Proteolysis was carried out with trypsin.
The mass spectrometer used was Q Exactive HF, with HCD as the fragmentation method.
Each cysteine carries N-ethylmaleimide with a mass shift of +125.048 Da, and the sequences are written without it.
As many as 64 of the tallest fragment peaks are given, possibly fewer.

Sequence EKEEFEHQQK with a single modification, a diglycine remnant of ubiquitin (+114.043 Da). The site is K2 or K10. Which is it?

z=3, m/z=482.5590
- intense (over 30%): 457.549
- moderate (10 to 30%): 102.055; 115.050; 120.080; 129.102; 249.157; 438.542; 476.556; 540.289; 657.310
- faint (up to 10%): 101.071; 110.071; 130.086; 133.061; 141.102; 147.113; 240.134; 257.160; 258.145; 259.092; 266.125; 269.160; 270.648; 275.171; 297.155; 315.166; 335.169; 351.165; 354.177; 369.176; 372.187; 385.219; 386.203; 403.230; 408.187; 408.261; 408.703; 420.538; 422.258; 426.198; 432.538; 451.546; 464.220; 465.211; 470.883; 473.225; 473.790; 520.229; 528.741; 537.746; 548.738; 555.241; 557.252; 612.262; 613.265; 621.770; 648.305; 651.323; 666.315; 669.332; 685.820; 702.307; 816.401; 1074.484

The signal assigned to y(1) at 147.113, y(8)^2+ at 537.746 and y(4) at 540.289 is compatible with K2 and not with K10. With the modification at K2, the peptide reads EK[GG]EEFEHQQK.

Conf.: firm
Annotation:
147.113,y(1)
275.171,y(2)
403.230,y(3)
540.289,y(4)
270.648,y(4)^2+
669.332,y(5)
335.169,y(5)^2+
816.401,y(6)
408.703,y(6)^2+
473.225,y(7)^2+
1074.484,y(8)
537.746,y(8)^2+
372.187,b(2)
129.102,y(1)-18
130.086,y(1)-17
257.160,y(2)-18
258.145,y(2)-17
385.219,y(3)-18
386.203,y(3)-17
651.323,y(5)-18
464.220,y(7)-18^2+
528.741,y(8)-18^2+
354.177,b(2)-18
612.262,b(4)-18
102.055,a(1)
476.556,parent-18^3+
101.071,Q immonium
110.071,H immonium
120.080,F immonium